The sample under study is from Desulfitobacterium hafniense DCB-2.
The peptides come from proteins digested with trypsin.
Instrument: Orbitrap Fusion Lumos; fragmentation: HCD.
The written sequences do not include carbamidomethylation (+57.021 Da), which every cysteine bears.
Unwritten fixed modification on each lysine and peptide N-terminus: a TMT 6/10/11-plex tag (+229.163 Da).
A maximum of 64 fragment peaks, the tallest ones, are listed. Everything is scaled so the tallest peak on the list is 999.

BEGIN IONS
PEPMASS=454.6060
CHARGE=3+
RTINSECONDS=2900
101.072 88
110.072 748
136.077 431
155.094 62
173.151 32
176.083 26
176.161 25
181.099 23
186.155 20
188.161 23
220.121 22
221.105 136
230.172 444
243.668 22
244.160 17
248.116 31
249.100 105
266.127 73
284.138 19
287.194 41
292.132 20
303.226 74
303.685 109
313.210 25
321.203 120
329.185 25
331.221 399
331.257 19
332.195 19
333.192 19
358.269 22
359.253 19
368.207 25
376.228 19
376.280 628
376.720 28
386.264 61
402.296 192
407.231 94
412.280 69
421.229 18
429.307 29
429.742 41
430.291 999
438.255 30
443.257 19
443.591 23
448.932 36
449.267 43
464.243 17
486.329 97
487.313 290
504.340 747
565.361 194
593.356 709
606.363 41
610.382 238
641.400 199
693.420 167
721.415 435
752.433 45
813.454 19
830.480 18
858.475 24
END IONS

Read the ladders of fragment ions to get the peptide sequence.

With a charge of 3+, the precursor at m/z 454.6060 amounts to 1360.796 Da as a neutral molecule.

y ions, from the C-terminus, starting at water plus a proton (19.018):
y1 376.280: +357.262 = K(+229.16)
y2 504.340: +128.060 = Q
y3 641.400: +137.060 = H
From the last y ion to the intact peptide (MH+): 720.40 = a gap, not read here

b ions in order from the N-terminus, measured from a proton (1.007):
b1 331.221: +330.214 = T with the terminal +229.16
b2 430.291: +99.070 = V
b3 593.356: +163.065 = Y
b4 721.415: +128.059 = Q
b5 858.475: +137.060 = H
From the last b ion to the whole peptide (MH+, less water): 485.32 = possibly K(+229.16) + Q (order not shown)

This spectrum was matched to TVYQHQK, which has a computed mass of 1360.787 Da.

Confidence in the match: 99%
Marked peaks:
mz,ion
101.072,imm. Q
110.072,imm. H
136.077,imm. Y
230.172,tag ion
244.160,y2-NH3++
266.127,internal QH
292.132,internal YQ
303.226,a1
321.203,y3++
331.221,b1
358.269,y1-H2O
359.253,y1-NH3
376.280,y1
376.720,y4-NH3++
402.296,a2
412.280,b2-H2O
421.229,b5-NH3++
429.742,b5++
430.291,b2
448.932,precursor-NH3+++
449.267,precursor-NH3+++ isotope
486.329,y2-H2O
487.313,y2-NH3
504.340,y2
565.361,a3
593.356,b3
641.400,y3
693.420,a4
721.415,b4
752.433,y4-NH3
830.480,a5
858.475,b5